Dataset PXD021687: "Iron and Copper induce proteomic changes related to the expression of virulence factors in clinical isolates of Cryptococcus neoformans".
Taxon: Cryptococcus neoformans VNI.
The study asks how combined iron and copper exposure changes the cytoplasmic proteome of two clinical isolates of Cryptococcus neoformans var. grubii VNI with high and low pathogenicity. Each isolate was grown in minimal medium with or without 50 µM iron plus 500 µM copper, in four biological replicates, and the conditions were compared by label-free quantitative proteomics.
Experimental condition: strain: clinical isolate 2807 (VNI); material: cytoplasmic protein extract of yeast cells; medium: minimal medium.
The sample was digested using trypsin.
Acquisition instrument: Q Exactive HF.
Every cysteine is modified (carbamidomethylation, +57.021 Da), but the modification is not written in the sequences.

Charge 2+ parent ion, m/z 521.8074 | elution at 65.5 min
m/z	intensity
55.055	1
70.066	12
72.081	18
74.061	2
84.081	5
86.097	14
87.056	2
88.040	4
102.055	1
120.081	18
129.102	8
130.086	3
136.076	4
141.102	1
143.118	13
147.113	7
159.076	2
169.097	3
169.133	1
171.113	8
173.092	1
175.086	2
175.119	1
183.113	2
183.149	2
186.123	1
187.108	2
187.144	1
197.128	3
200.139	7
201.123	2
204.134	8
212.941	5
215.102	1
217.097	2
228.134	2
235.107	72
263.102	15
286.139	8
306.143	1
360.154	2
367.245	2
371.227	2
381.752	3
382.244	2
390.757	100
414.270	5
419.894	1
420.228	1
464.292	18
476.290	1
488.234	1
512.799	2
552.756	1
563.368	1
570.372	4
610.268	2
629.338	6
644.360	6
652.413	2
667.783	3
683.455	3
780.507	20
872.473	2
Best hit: DFPLRPLGK (confidence 0.99)
Theoretical neutral mass: 1041.5971 Da
Share of listed intensity explained: 77%
Protein: Catalase (CNAG_05256, J9VJW0)
Location: 291-299
Species: Cryptococcus neoformans
Fragment assignments: 70.066 = imm. P, 84.081 = imm. K-NH3, 86.097 = imm. L/I, 88.040 = a1, 120.081 = imm. F, 129.102 = y1-H2O, 130.086 = y1-NH3, 143.118 = internal-LG-CO, 147.113 = y1, 171.113 = internal-LG, 186.123 = y2-H2O, 187.108 = y2-NH3, 204.134 = y2, 235.107 = a2, 263.102 = b2, 360.154 = b3, 367.245 = internal-PLR, 382.244 = y7-NH3^2, 390.757 = y7^2, 414.270 = y4, 464.292 = y8^2, 512.799 = precursor-H2O^2, 570.372 = y5, 629.338 = b5, 683.455 = y6, 780.507 = y7